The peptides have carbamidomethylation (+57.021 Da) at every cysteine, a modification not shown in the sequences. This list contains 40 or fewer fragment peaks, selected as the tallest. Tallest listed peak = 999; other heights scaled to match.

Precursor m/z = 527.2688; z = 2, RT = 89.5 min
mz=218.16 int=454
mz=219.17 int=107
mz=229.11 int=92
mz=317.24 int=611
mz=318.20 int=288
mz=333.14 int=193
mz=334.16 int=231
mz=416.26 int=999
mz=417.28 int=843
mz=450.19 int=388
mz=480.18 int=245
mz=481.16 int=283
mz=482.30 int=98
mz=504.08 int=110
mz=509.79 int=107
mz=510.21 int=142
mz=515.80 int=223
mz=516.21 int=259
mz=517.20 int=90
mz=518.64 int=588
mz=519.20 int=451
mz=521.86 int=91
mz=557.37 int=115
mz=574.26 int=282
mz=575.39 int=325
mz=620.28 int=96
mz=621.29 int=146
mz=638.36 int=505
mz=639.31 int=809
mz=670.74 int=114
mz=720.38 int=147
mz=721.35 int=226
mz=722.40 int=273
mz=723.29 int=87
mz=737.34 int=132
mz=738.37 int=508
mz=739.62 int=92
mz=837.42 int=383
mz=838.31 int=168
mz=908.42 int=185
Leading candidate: GQFFGTVVAQ
Probability: 99%
Lower-ranked matches: -
Mods: none
Elemental formula: C49H72N12O14
Theoretical neutral mass: 1052.5291 Da
Mass error: -5.7 ppm
Intensity explained: 40%
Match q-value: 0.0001
Protein: Uncharacterized protein (AB1Y20_017967, A0AB34JM48)
Protein positions: 303-312
Precursor neutral mass: 1052.523 Da
Peak identities: 218.16 [y_2], 317.24 [y_3], 333.14 [b_3], 416.26 [y_4], 480.18 [b_4], 518.64 [p-H2O 2+], 574.26 [y_6], 620.28 [b_6-H2O], 621.29 [b_6-NH3], 638.36 [b_6], 720.38 [b_7-NH3], 721.35 [y_7], 737.34 [b_7]

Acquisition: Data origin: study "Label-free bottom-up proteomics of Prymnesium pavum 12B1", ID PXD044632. Source species: Prymnesium parvum. Experimental condition: strain: 12B1; material: lyophilized cell pellet; extract: tryptic peptides (urea/SDS lysate). Protein digestion was performed with trypsin. The instrument was Orbitrap Fusion, and the fragmentation method was CID. MS2 resolution: low (0.5 m/z tolerance).